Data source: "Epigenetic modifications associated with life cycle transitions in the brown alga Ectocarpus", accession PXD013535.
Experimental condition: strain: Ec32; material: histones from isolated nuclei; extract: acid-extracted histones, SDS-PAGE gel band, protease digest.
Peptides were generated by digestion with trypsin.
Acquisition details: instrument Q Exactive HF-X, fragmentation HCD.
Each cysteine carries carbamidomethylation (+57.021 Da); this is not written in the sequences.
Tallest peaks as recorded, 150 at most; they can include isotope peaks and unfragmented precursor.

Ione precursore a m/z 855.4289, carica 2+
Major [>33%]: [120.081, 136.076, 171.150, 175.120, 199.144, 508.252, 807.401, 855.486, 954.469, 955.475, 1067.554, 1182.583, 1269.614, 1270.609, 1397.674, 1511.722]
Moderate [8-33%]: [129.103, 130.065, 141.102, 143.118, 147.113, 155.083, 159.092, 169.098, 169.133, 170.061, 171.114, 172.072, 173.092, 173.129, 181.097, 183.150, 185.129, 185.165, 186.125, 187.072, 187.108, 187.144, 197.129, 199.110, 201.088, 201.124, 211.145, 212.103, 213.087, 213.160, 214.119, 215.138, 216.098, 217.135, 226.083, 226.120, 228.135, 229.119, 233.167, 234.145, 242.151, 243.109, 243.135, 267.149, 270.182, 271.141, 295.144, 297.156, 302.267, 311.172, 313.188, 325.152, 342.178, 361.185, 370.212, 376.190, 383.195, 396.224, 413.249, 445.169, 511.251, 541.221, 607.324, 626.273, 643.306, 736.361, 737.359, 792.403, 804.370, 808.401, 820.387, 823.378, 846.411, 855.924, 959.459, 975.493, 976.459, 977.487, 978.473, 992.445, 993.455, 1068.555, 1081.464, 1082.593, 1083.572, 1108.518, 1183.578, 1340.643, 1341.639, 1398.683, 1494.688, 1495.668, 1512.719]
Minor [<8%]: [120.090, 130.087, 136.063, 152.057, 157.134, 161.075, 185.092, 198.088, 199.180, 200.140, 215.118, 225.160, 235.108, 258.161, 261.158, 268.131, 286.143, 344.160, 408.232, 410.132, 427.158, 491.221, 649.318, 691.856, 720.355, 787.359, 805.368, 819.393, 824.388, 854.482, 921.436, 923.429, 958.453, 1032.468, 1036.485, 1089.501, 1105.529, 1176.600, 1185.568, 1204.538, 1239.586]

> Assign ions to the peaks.
- y1 +R, 175.120
- y3 +GE, 361.185
- y4 +F, 508.252
- y5 +V, 607.324
- y6 +E, 736.361
- y7 +A, 807.401
- y8 +F, 954.469
- y9 +L, 1067.554
- y10 +D, 1182.583
- y11 +S, 1269.614
- y12 +A, 1340.643
- y13 +G, 1397.674
- y14 +N, 1511.722
- b2 +VV, 199.144
- b3 +N, 313.188
- b4 +G, 370.212
- b7 +ASD, 643.306
- y3-NH3, 344.160
- y4-NH3, 491.221
- y14-NH3, 1494.688
- b6-NH3, 511.251
- b7-NH3, 626.273
- a2, 171.150
- NG internal, 172.072
- AE-CO internal, 173.092
- VN-CO internal, 186.125
- GE internal, 187.072
- GAS-H2O internal, 198.088
- AE internal, 201.088
- DL-CO internal, 201.124
- VN internal, 214.119
- GAS internal, 216.098
- DL internal, 229.119
- LF-CO internal, 233.167
- NGA internal, 243.109
- LF internal, 261.158
- VNG internal, 271.141
- VNGA internal, 342.178
- DLF internal, 376.190
- imm. F, 120.081
- y6 13C, 737.359
- y7 13C, 808.401
- y8 13C, 955.475
- y9 13C, 1068.555
- y10 13C, 1183.578
- y11 13C, 1270.609
- y12 13C, 1341.639
- y13 13C, 1398.683
- y14 13C, 1512.719

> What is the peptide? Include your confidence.
* VVNGASDLFAEVFGER, probability 99%

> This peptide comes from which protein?
Translation Initiation Inhibitor (Esi_0066_0076, D8LRH0), residues 127 to 142.